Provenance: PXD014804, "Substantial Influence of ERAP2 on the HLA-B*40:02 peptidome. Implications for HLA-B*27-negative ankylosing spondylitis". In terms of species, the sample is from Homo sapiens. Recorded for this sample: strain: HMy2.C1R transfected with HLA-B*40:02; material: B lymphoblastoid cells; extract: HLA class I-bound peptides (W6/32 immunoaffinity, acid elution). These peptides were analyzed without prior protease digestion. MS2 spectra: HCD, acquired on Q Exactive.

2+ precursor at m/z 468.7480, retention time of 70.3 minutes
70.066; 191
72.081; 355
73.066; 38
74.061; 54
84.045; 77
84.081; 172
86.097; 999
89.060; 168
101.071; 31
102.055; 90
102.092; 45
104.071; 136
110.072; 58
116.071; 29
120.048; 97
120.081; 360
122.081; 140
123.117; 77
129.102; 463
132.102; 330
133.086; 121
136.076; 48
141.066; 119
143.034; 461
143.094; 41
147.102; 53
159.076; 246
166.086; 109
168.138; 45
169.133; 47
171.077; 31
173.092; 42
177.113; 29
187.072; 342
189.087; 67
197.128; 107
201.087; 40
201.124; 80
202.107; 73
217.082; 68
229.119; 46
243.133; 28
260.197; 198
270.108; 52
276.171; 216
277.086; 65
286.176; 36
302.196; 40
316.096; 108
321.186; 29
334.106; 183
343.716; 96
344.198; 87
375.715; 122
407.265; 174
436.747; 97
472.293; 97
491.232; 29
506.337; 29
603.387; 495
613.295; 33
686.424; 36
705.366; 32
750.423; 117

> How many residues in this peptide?
Number of residues: 8.

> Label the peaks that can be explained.
86.10,imm(L/I)
603.39,y5
120.08,imm(F)
72.08,imm(V)
187.07,b2
132.10,y1
159.08,a2
276.17,internal-FK
260.20,y2
70.07,imm(P)
334.11,b3
407.27,y3
84.08,imm(K-NH3)
375.72,y6^2
750.42,y6
316.10,b3-H2O
197.13,internal-PV
436.75,precursor-CH4SO^2
472.29,internal-PVFK
343.72,y6-CH4SO^2
102.06,imm(E)
344.20,internal-PVF
84.05,imm(E-H2O)
277.09,internal-EM[Oxidation]
270.11,b3-CH4SO
169.13,internal-PV-CO
302.20,y5^2
686.42,y6-CH4SO
613.30,b6-CH4SO
491.23,internal-M[Oxidation]PVF
506.34,y4

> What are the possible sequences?
GEM[Oxidation]PVFKL (0.99)

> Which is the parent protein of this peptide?
Tripartite motif-containing protein 66 (TRIM66, O15016), residues 1010 to 1017.